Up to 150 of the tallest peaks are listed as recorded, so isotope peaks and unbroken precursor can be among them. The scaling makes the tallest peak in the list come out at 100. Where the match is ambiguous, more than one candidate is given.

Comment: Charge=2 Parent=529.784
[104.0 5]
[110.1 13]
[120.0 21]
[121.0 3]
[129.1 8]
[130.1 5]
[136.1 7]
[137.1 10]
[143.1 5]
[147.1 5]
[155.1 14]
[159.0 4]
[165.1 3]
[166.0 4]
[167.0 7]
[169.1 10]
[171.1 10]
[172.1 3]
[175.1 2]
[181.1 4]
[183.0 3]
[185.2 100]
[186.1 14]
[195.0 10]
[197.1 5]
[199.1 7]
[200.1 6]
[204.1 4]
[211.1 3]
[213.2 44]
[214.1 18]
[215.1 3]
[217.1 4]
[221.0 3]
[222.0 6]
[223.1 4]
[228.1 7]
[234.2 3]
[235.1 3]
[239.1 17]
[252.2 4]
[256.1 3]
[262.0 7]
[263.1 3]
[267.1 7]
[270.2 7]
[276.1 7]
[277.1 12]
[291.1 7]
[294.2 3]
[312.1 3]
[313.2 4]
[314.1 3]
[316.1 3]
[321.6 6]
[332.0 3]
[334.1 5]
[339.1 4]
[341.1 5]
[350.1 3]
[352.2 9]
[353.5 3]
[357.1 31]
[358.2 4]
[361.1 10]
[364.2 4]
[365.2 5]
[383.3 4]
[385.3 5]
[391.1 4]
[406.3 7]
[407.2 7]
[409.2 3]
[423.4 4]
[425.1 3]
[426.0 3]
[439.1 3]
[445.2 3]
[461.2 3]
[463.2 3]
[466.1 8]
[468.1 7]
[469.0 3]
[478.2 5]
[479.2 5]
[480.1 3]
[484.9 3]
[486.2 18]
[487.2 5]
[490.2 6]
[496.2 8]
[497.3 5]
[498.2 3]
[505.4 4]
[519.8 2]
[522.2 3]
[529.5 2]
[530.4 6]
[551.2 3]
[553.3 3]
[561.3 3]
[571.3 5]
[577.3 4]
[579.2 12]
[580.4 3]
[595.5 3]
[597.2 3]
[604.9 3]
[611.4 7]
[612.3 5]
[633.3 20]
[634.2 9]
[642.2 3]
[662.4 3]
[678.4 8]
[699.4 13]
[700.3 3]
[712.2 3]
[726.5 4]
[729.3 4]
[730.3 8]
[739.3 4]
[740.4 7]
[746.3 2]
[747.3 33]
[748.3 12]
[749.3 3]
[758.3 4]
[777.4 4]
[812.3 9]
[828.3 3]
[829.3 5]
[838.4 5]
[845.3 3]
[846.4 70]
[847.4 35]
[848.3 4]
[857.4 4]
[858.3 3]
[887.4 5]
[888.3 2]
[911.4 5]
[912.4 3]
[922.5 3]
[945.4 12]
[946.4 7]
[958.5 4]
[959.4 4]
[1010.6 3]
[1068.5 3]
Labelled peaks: y(1)+ at 155.1, y(2)+ at 270.2, y(3)+ at 357.1, y(4)+ at 486.2, y(5)+ at 633.3, y(6)+ at 747.3, y(7)+ at 846.4, y(8)+ at 945.4, b(2)+ at 213.2, b(3)+ at 312.1, y(1)-H2O+ at 137.1, y(2)-H2O+ at 252.2, y(3)-H2O+ at 339.1, y(6)-H2O+ at 729.3, y(6)-NH3+ at 730.3, y(7)-H2O+ at 828.3, b(2)-H2O+ at 195.0, b(3)-H2O+ at 294.2, b(8)-NH3+ at 887.4, a(2)+ at 185.2, F immonium at 120.0, y(3)+ isotope at 358.2, y(4)+ isotope at 487.2, y(5)+ isotope at 634.2, y(6)+ isotope at 748.3, y(7)+ isotope at 847.4, b(8)-NH3+ isotope at 888.3, y(8)+ isotope at 946.4
Sequence: LVVNFESDK[+8.0142] [0.99]
Modifications: a heavy SILAC label on K9
Molecular formula: C41[13C]6H75N9[15N]2O16
Monoisotopic mass: 1057.5535 Da
Explained intensity: 45%
Bonds covered: 8 of 8
Protein's organism: Homo sapiens
Neutral mass: 1057.553 Da

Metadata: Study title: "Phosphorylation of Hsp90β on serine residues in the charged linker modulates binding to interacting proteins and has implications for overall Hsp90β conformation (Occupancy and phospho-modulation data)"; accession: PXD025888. The sample analysed here came from Homo sapiens. The data come from Orbitrap Fusion. The fragment scans are low resolution (about ±0.5 m/z).